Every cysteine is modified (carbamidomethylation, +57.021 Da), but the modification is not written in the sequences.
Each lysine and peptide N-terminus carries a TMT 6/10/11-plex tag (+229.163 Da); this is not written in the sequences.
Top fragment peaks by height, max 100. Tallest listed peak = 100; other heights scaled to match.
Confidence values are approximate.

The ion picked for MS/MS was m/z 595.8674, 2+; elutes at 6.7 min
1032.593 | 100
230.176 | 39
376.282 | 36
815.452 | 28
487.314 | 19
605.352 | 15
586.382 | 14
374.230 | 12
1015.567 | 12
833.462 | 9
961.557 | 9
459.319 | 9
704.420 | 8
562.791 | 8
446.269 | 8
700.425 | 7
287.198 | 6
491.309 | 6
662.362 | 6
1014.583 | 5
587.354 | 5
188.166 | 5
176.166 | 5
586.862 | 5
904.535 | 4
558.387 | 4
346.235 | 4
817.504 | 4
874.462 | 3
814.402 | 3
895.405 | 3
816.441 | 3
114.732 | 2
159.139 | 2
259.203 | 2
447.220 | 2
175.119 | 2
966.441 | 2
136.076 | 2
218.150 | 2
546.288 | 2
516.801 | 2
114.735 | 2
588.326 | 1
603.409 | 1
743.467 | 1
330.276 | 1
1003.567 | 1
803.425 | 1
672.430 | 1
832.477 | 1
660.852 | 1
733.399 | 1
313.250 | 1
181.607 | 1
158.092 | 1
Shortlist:
1. GSLVNDK	0.99
PTMs: only the fixed ones
Error: +10.9 ppm
Matched intensity: 44%
Taxon: Escherichia coli
Neutral mass: 1189.720 Da
Order not fixed by the main ion series: none
Interpreted peaks: 376.282 = y1, 815.452 = b6, 487.314 = b3, 605.352 = y3, 586.382 = b4, 374.230 = b2, 459.319 = a3, 704.420 = y4, 700.425 = b5, 287.198 = b1, 491.309 = y2, 587.354 = prec-NH3^2, 586.862 = prec-H2O^2, 904.535 = y6, 558.387 = a4, 346.235 = a2, 817.504 = y5, 259.203 = a1, 588.326 = y3-NH3, 672.430 = a5

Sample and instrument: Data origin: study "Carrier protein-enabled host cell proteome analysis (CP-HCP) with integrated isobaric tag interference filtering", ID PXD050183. Sample from Escherichia coli. Protease for the digest: trypsin. Spectra were acquired by HCD fragmentation; the instrument was Orbitrap Fusion.